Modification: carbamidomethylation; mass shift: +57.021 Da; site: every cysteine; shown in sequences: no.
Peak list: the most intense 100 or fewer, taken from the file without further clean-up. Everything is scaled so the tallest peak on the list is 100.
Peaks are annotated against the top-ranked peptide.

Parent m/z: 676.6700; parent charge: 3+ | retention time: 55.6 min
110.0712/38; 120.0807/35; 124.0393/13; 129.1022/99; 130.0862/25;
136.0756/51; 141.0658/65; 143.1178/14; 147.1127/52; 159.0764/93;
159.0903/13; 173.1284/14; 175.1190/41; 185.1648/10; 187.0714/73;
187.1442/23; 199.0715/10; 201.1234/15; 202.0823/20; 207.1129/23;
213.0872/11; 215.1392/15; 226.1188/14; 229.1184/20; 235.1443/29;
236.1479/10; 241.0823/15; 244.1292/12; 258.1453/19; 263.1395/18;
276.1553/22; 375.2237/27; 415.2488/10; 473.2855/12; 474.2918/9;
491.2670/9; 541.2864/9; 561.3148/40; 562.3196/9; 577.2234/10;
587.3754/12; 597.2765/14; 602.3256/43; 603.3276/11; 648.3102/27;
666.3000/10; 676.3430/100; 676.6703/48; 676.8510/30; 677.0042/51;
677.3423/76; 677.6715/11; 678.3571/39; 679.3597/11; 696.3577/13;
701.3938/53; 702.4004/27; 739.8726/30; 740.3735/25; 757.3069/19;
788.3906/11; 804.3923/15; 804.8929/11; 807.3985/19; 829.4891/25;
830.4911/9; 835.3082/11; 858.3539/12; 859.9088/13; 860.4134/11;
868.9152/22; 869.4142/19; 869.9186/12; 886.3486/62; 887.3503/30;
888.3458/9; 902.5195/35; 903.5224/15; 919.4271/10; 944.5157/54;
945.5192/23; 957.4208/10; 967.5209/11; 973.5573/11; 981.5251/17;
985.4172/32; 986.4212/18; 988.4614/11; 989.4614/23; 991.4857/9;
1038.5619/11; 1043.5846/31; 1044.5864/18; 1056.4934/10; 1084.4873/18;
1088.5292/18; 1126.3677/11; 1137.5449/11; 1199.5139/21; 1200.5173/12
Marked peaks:
mz,ion
175.1190,y1
473.2855,y4
602.3256,y5
701.3938,y6
829.4891,y7
415.2488,y7++
944.5157,y8
1043.5846,y9
597.2765,b5
757.3069,b6
886.3486,b7
985.4172,b8
1084.4873,b9
1199.5139,b10
858.3539,a7
957.4208,a8
1056.4934,a9
676.6703,precursor+++
136.0756,immonium Y
603.3276,y5 13C
677.0042,precursor+++ 13C
677.3423,precursor+++ 13C2
677.6715,precursor+++ 13C3
702.4004,y6 13C
830.4911,y7 13C
887.3503,b7 13C
888.3458,b7 13C2
945.5192,y8 13C
986.4212,b8 13C
1044.5864,y9 13C
1200.5173,b10 13C
Hits:
1) RYYGGCEVVDKVENLAR (99%)
Modified residues: only the fixed ones | Monoisotopic mass: 2026.9895 Da | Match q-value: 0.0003 | Residues the ladder does not order: R1-G5, N14-A16

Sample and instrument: Digestion enzyme: trypsin. Instrument = Orbitrap Exploris 480; fragmentation = HCD.